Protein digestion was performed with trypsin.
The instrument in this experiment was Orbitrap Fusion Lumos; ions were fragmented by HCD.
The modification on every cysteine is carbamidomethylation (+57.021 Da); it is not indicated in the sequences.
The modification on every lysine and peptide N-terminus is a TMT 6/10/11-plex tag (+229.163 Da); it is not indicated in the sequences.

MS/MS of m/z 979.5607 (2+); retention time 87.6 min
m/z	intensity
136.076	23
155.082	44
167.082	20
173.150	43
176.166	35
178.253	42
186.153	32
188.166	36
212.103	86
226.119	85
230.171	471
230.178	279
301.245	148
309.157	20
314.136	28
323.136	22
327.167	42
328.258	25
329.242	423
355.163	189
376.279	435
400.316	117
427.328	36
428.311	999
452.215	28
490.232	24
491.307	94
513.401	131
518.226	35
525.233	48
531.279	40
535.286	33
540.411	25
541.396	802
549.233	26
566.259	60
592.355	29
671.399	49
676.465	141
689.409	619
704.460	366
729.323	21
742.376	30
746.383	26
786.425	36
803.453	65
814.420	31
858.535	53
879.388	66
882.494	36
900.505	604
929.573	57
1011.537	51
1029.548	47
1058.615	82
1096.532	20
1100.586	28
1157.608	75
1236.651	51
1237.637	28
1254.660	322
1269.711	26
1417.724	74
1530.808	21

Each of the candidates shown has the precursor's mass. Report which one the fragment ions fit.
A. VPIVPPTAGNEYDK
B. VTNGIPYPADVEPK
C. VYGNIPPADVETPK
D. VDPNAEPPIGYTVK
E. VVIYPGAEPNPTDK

Option E: VVIYPGAEPNPTDK. Match counts for b and y ions: 3 for A, 2 for B, 2 for C, 2 for D and 20 for E.

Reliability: 0.99
Peak identities:
136.08,immonium Y
155.08,PG internal
212.10,PN internal
226.12,PGA internal
230.17,whole tag
301.25,a1
309.16,PNP internal
314.14,PTD internal
329.24,b1
355.16,PGAE internal
376.28,y1
400.32,a2
428.31,b2
452.22,PGAEP internal
491.31,y2
513.40,a3
525.23,PNPTD internal
541.40,b3
566.26,PGAEPN internal
592.36,y3
671.40,y4-H2O
676.47,a4
689.41,y4
704.46,b4
786.43,y5-NH3
803.45,y5
858.54,b6
882.49,y6-H2O
900.51,y6
929.57,b7
1011.54,y7-H2O
1029.55,y7
1058.62,b8
1100.59,y8
1157.61,y9
1236.65,y10-H2O
1237.64,y10-NH3
1254.66,y10
1269.71,b10
1417.72,y11
1530.81,y12